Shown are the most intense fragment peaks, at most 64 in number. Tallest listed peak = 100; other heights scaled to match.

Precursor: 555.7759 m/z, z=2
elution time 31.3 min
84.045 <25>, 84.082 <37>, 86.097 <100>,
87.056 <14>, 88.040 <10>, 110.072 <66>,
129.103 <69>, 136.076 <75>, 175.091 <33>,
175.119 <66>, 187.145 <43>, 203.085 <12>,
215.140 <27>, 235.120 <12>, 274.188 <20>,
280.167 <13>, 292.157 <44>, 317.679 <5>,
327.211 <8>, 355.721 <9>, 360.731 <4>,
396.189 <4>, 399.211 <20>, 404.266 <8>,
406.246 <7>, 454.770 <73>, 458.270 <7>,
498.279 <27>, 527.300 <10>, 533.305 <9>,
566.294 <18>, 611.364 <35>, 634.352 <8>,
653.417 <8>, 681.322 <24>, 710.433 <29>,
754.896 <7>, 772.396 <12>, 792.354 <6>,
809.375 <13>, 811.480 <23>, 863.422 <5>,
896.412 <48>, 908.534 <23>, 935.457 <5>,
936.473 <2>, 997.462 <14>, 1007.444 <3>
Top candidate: LTSQDYEVR (confidence 0.99)
Mods: none; Intensity explained: 43%; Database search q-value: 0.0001; Measured neutral mass: 1109.537 Da; Order not shown by the fragments: Y6-E7
Assigned peaks:
84.045	immonium E-H2O
86.097	immonium L/I
88.040	immonium D
136.076	immonium Y
175.119	y1
187.145	a2
215.140	b2
274.188	y2
396.189	y6-H2O(2+)
566.294	y4
681.322	y5
792.354	y6-NH3
809.375	y6
896.412	y7
997.462	y8
Probably mixed in: MAPTVLVHSR (2+, m/z 555.81): b2 203.085, y3 399.211, y4 498.279, y5 611.364, y6 710.433, y7 811.480, y8 908.534

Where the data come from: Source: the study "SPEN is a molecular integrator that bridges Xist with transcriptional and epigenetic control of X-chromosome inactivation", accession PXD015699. This one is from Mus musculus. Recorded for this sample: material: nuclear extract; extract: GFP-trap immunoprecipitate. Proteins were digested with trypsin. Fragmentation was carried out by HCD, with Q Exactive HF-X as the instrument.